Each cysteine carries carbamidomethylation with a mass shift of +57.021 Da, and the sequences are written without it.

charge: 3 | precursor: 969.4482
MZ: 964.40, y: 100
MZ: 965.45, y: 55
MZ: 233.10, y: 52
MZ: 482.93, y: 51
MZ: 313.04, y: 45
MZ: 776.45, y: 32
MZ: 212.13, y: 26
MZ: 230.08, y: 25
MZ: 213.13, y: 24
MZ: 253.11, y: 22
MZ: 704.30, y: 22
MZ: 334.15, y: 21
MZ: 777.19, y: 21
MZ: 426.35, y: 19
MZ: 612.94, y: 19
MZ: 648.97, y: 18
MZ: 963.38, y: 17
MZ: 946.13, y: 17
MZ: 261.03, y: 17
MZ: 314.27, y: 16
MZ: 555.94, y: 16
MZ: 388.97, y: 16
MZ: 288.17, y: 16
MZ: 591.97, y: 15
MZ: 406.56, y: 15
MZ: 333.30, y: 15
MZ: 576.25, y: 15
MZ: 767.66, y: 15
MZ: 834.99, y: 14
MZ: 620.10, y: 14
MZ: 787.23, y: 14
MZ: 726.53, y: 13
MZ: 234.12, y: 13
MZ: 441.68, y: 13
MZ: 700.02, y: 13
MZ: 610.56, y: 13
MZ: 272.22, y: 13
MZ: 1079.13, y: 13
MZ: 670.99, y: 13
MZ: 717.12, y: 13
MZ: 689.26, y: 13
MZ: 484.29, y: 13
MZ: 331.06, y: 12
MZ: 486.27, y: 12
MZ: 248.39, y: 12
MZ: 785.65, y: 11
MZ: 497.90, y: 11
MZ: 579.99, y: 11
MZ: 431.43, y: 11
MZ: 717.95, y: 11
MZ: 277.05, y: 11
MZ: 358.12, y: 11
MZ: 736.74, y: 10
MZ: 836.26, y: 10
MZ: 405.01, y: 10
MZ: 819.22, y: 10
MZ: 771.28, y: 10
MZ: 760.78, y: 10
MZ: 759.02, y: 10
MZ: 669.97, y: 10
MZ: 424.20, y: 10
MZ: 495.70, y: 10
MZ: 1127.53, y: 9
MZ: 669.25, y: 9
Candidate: WM(+15.99)EENEQFETQTLPYPYQNTLTK, probability 99%
Monoisotopic mass: 2905.3116 Da
Intensity explained: 32%
Backbone bonds with an ion: 8 of 22
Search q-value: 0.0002
Protein: Probable nitronate monooxygenase (yrpB, O05413)
Position in protein: 279-301
Protein's organism: Bacillus subtilis
Fragment matches:
230.08: y2-18
334.15: b2
482.93: y8^2
576.25: y5
591.97: b4
612.94: y10^2
669.25: y11^2
704.30: y6
776.45: b12-18^2
964.40: y8
965.45: y8+i
1127.53: y9

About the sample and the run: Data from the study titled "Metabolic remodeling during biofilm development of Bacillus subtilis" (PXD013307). Sampled organism(s): Bacillus subtilis subsp. subtilis NCIB 3610 = ATCC 6051 = DSM 10. The sample: strain: NCIB 3610; material: pellicle biofilm cells; time: 32 h. The proteins were cleaved with trypsin. Fragmented by HCD. Fragment m/z values are accurate only to about 0.5.